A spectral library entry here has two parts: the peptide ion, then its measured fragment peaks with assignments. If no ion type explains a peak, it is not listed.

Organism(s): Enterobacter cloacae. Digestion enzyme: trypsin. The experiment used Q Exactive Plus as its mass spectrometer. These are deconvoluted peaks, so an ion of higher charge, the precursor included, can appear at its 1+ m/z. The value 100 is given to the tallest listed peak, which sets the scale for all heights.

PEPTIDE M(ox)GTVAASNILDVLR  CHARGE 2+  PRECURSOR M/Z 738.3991
141.0663, int 8 "b2-CH4SO"
173.1292, int 4 "internal-TV-CO"
175.1196, int 15 "y1"
177.0697, int 4 "a2"
183.1135, int 4 "internal-TV-H2O"
185.1656, int 11 "internal-VL-CO"
201.1243, int 4 "internal-TV"
205.0649, int 38 "b2"
213.1605, int 8 "internal-VL"
242.1143, int 5 "b3-CH4SO"
242.1508, int 4 "internal-VAA"
288.1019, int 27 "b3-H2O"
288.2040, int 6 "y2"
306.1124, int 20 "b3"
387.1703, int 12 "b4-H2O"
387.2722, int 15 "y3"
412.2214, int 6 "b5-CH4SO"
458.2039, int 4 "b5-H2O"
502.3026, int 10 "y4"
529.2429, int 3 "b6-H2O"
615.3862, int 13 "y5"
728.4747, int 7 "y6"
842.5131, int 13 "y7"
929.5447, int 50 "y8"
1000.5811, int 76 "y9"
1071.6191, int 100 "y10"
1170.6882, int 46 "y11"
1271.7363, int 7 "y12"
1328.7574, int 4 "y13"
Chance of being right: 99%

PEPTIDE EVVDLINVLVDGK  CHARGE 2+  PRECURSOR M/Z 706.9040
102.0555, int 9 "a1"
129.1028, int 17 "y1-H2O"
147.1130, int 6 "y1"
187.1081, int 7 "y2-NH3"
201.1239, int 100 "a2"
204.1348, int 23 "y2"
211.1085, int 16 "b2-H2O"
214.1192, int 7 "internal-NV"
215.1030, int 23 "internal-VD"
229.1189, int 69 "b2"
310.1771, int 15 "b3-H2O"
319.1620, int 36 "y3"
327.2035, int 18 "internal-INV"
328.1866, int 20 "b3"
418.2312, int 29 "y4"
425.2043, int 38 "b4-H2O"
440.2864, int 7 "internal-LINV"
443.2139, int 16 "b4"
531.3152, int 35 "y5"
538.2886, int 18 "b5-H2O"
630.3868, int 18 "y6"
744.4265, int 73 "y7"
857.5119, int 64 "y8"
882.4975, int 7 "b8"
970.5952, int 23 "y9"
1085.6224, int 62 "y10"
1184.6904, int 40 "y11"
Chance of being right: 99%

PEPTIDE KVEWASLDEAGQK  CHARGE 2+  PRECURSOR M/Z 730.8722
101.0714, int 5 "Q immonium"
101.1079, int 5 "a1"
129.0660, int 2 "internal-AG"
129.1027, int 74 "y1-H2O"
130.0865, int 3 "y1-NH3"
147.1133, int 9 "y1"
159.0918, int 3 "W immonium"
201.1241, int 4 "internal-SL"
210.1609, int 3 "b2-H2O"
211.1452, int 2 "b2-NH3"
228.1712, int 8 "b2"
332.1923, int 7 "y3"
339.2031, int 5 "b3-H2O"
357.2129, int 10 "b3"
403.2305, int 11 "y4"
515.2980, int 3 "a4"
526.2665, int 2 "b4-NH3"
532.2727, int 10 "y5"
543.2910, int 3 "b4"
614.3285, int 4 "b5"
647.2958, int 9 "y6"
760.3782, int 9 "y7"
814.4477, int 3 "b7"
847.4133, int 27 "y8"
918.4583, int 34 "y9"
929.4665, int 8 "b8"
1058.5222, int 3 "b9"
1104.5333, int 30 "y10"
1129.5444, int 4 "b10"
1215.5521, int 6 "y11-H2O"
1233.5760, int 45 "y11"
1332.6342, int 17 "y12"
1460.7400, int 100 "parent"
Chance of being right: 99%

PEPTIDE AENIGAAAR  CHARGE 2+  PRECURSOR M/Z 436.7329
84.0452, int 6 "E-H2O immonium"
86.0973, int 100 "L/I immonium"
87.0561, int 13 "N immonium"
102.0557, int 13 "E immonium"
112.0876, int 6 "R-NH3 immonium"
158.0926, int 9 "y1-NH3"
173.0928, int 25 "a2"
175.1195, int 78 "y1"
200.1034, int 3 "internal-GAA"
201.0878, int 27 "b2"
246.1585, int 4 "y2"
315.1301, int 15 "b3"
317.1949, int 5 "y3"
388.2313, int 4 "y4"
445.2530, int 62 "y5"
558.3402, int 11 "y6"
655.3532, int 7 "y7-NH3"
672.3802, int 29 "y7"
Chance of being right: 99%